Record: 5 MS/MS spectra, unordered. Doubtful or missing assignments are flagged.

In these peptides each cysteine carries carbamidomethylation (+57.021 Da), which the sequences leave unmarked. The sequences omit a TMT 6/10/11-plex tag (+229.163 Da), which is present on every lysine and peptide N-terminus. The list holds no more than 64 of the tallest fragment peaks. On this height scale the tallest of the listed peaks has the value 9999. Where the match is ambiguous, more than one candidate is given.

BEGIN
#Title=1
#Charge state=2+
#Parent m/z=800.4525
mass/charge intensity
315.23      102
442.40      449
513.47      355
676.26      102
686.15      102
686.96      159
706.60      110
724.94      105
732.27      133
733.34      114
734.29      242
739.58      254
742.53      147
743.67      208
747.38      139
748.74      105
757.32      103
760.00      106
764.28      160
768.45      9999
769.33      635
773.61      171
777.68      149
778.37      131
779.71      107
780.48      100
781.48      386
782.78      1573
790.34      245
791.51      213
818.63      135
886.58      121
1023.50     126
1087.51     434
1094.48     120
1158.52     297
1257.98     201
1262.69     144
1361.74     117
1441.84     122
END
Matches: unidentified

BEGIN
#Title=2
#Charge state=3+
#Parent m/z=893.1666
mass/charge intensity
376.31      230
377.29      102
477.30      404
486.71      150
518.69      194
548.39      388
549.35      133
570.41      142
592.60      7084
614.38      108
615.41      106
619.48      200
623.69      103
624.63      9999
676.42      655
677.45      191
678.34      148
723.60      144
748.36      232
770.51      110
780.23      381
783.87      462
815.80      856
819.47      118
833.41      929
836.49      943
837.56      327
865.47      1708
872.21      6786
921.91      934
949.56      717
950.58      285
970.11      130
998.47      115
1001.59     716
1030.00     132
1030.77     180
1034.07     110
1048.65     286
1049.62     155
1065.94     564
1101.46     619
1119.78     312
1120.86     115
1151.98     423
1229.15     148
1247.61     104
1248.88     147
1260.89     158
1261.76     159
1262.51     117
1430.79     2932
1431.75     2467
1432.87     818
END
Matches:
- M(ox)TAEKPDPTLAVICGAATK, 99%
Marked peaks: [(376.31, "y1"), (477.30, "y2"), (548.39, "y3"), (619.48, "y4"), (624.63, "b7^2+"), (676.42, "y5"), (677.45, "y5 isotope"), (780.23, "b10^2+"), (815.80, "b11^2+"), (836.49, "y6"), (837.56, "y6 isotope"), (865.47, "b12^2+"), (921.91, "b13^2+"), (949.56, "y7"), (950.58, "y7 isotope"), (1001.59, "b14^2+"), (1048.65, "y8"), (1049.62, "y8 isotope"), (1065.94, "b16^2+"), (1119.78, "y9"), (1120.86, "y9 isotope"), (1151.98, "b18^2+"), (1430.79, "y12"), (1431.75, "y12 isotope")]

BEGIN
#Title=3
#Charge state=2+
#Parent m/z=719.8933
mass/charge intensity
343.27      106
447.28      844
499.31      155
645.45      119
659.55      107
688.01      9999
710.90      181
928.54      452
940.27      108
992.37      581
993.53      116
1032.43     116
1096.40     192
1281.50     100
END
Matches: no confident match

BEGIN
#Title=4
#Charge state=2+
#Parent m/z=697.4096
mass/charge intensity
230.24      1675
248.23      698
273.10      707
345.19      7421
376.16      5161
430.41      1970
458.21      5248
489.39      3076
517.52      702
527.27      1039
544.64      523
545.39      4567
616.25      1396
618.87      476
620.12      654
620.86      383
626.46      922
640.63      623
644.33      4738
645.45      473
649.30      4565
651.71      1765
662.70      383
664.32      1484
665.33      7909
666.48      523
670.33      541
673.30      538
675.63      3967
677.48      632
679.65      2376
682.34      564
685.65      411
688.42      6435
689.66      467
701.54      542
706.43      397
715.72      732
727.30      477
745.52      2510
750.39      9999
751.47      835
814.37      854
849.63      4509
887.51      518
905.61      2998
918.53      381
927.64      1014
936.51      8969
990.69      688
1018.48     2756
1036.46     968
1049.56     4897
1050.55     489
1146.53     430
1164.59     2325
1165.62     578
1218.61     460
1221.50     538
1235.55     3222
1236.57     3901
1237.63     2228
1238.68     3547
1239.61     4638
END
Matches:
- DLSVTCIK, 99%
Marked peaks: [(345.19, "b1"), (376.16, "y1"), (458.21, "b2"), (489.39, "y2"), (527.27, "b3-H2O"), (545.39, "b3"), (626.46, "b4-H2O"), (644.33, "b4"), (645.45, "b4 isotope"), (649.30, "y3"), (688.42, "p-H2O^2+"), (727.30, "b5-H2O"), (745.52, "b5"), (750.39, "y4"), (751.47, "y4 isotope"), (849.63, "y5"), (887.51, "b6-H2O"), (905.61, "b6"), (918.53, "y6-H2O"), (936.51, "y6"), (1018.48, "b7"), (1049.56, "y7"), (1050.55, "y7 isotope")]

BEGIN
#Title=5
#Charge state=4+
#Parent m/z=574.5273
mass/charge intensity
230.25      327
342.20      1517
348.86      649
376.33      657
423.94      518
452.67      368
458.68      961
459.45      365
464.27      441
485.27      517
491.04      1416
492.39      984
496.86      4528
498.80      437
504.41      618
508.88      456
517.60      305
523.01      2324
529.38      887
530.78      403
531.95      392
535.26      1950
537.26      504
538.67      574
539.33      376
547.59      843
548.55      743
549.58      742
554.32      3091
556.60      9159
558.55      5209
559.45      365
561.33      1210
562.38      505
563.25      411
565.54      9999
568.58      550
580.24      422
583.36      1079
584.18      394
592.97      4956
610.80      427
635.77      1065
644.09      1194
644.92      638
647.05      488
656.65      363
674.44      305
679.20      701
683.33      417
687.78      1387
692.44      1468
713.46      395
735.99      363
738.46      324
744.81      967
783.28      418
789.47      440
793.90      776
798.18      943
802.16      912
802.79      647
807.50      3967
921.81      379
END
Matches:
- VYTVDNSQDHSHCM(ox)K, 99%
Marked peaks: [(342.20, "y3^2+"), (376.33, "y1"), (464.27, "a2"), (492.39, "b2"), (496.86, "y10^3+"), (523.01, "y6^2+"), (535.26, "y11^3+"), (565.54, "a3"), (580.24, "y7^2+"), (635.77, "y8-NH3^2+ or y8-H2O^2+"), (644.09, "y8^2+"), (674.44, "b4-H2O"), (683.33, "y3"), (687.78, "y9^2+"), (692.44, "b4"), (738.46, "b11^2+"), (744.81, "y10^2+"), (789.47, "b5-H2O"), (798.18, "b12-H2O^2+"), (807.50, "b5")]

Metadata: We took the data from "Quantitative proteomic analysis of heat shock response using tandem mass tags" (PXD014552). Species of origin: Saccharomyces cerevisiae. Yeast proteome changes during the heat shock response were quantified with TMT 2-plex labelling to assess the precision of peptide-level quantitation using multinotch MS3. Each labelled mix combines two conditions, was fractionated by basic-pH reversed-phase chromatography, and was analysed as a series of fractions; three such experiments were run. Fragment masses are of low resolution, good to about 0.5 m/z.